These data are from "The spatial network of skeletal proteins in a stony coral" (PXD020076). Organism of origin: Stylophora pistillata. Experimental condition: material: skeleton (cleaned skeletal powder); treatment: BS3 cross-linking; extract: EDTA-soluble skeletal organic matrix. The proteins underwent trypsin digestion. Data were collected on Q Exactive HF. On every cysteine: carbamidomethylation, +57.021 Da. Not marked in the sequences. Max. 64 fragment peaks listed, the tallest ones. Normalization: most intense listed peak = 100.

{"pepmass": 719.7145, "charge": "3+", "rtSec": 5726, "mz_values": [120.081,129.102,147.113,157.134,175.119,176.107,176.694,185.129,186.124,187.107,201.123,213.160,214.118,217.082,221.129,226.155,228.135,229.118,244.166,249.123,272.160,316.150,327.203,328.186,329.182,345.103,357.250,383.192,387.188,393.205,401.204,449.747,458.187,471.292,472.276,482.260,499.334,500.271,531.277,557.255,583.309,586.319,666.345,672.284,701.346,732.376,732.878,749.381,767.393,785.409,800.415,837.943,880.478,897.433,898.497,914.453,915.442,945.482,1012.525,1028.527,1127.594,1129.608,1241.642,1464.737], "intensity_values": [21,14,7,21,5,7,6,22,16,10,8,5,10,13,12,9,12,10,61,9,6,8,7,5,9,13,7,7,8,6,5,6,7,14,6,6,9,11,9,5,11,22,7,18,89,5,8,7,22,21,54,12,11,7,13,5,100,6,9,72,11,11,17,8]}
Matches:
* LASEVTTTINVLDVNDVT(+27.99)PK (more likely than not)
Explained peaks:
y8	915.44
y6	701.35
y9	1028.53
y2	244.17
y7	800.42
b2	185.13
b8-H2O	785.41
a2	157.13
y11	1241.64
int NV-CO	186.12
y1-H2O	129.10
int SE	217.08
int IN	228.14
b5	500.27
b11	1129.61
b6-H2O	583.31
y10	1127.59
y3++	187.11
int NV	214.12
int EV	229.12
b10-H2O	1012.53
y2-H2O	226.16
int TIN	329.18
int VT	201.12
int SEV	316.15
int ASEV	387.19
int NDVT(+27.99)	458.19
b4-H2O	383.19
y8-H2O	897.43
int INV	327.20
y1	147.11
b5-H2O	482.26
y4	472.28
b3	272.16
int VLD	328.19
b4	401.20
int VL	213.16